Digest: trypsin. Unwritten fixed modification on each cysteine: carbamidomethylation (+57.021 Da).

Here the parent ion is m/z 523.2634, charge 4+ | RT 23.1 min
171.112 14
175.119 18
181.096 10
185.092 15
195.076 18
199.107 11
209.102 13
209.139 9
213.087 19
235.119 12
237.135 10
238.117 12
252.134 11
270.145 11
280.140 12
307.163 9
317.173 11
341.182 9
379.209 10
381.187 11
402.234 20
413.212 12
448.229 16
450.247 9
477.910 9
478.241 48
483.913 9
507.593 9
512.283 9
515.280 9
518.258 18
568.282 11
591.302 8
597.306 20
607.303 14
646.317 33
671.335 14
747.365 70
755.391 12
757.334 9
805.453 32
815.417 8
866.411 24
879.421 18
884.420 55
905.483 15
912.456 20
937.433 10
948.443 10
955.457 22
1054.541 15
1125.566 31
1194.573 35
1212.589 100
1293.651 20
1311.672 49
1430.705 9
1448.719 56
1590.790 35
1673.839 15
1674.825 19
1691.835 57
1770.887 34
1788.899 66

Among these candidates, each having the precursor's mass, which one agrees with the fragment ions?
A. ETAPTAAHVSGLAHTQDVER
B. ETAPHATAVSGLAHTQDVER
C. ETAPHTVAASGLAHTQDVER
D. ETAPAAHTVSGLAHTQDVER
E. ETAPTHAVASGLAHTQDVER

Answer: A

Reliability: 99%
Marked peaks: 175.119 y1, 518.258 y4, 646.317 y5, 747.365 y6, 884.420 y7, 955.457 y8, 478.241 y8++, 1125.566 y10, 1212.589 y11, 1311.672 y12, 1448.719 y13, 1590.790 y15, 1691.835 y16, 1788.899 y17, 568.282 b12++, 866.411 y7-H2O, 937.433 y8-H2O, 1194.573 y11-H2O, 1293.651 y12-H2O, 1430.705 y13-H2O, 1673.839 y16-H2O, 1674.825 y16-NH3, 1770.887 y17-H2O, 213.087 b2-H2O, 381.187 b8-H2O++, 171.112 GL internal, 181.096 PT-H2O internal, 199.107 PT internal, 209.102 AH internal, 209.139 HV-CO internal, 237.135 HV internal, 252.134 TAP-H2O internal, 270.145 TAP internal, 280.140 AAH internal, 379.209 AAHV internal
Apparently also in the isolation window: KDPETGEWLVHEK (3+), giving 341.182 b3, 413.212 y3, 512.283 y4, 757.334 b7